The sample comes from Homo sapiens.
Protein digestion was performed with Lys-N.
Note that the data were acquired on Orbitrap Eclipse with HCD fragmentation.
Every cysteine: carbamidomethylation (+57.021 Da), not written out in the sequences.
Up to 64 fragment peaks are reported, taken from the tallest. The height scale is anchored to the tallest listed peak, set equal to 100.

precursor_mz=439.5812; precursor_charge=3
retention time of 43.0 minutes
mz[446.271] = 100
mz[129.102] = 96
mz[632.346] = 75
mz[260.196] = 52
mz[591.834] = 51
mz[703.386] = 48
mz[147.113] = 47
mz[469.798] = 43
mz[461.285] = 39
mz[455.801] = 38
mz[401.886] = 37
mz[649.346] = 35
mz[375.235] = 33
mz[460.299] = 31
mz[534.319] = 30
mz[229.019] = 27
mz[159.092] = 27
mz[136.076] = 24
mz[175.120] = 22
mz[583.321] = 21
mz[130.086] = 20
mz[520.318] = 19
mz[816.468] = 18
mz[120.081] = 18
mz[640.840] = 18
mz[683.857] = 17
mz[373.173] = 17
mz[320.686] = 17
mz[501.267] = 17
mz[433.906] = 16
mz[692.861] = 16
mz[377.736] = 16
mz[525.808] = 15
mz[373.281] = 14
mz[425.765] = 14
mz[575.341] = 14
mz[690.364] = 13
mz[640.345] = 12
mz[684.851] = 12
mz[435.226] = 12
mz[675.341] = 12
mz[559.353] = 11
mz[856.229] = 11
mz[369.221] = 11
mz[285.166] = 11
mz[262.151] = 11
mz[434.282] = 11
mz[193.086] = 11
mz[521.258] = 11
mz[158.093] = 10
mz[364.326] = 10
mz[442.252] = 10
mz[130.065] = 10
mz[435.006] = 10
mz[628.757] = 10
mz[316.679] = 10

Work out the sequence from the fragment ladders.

The precursor has m/z 439.5812 and charge 3+, which gives a neutral mass of 1315.722 Da.

Reading from the C-terminal end, the y series starts at water plus a proton (19.018):
y1 175.120: +156.102 = R
y2 262.151: +87.031 = S
y3 375.235: +113.084 = L/I
y4 446.271: +71.036 = A
y5 632.346: +186.075 = W
y6 703.386: +71.040 = A
y7 816.468: +113.082 = L/I
The whole peptide (MH+) lies 500.26 above the last y ion, matching a stretch that the mass alone does not identify

Start at 1.007 (a proton) and follow the b series from the N-terminus:
b 373.173: +372.166 = a mass that would fit W + W
b 501.267: +128.094 = K

From these steps alone: [gap 372.166]KLAWALSR. L is written for L/I.

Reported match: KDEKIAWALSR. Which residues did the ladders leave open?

372.166 = KDE (calculated 372.164)
The peptide's calculated mass is 1315.725 Da.

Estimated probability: 99%
Identified fragments:
ion	m/z
y1-NH3	158.093
Imm-W	159.092
y1	175.120
y2	262.151
y5(2+)	316.679
b3	373.173
y3	375.235
precursor-NH3(3+)	433.906
y4	446.271
b4	501.267
y5	632.346
y6	703.386
y7	816.468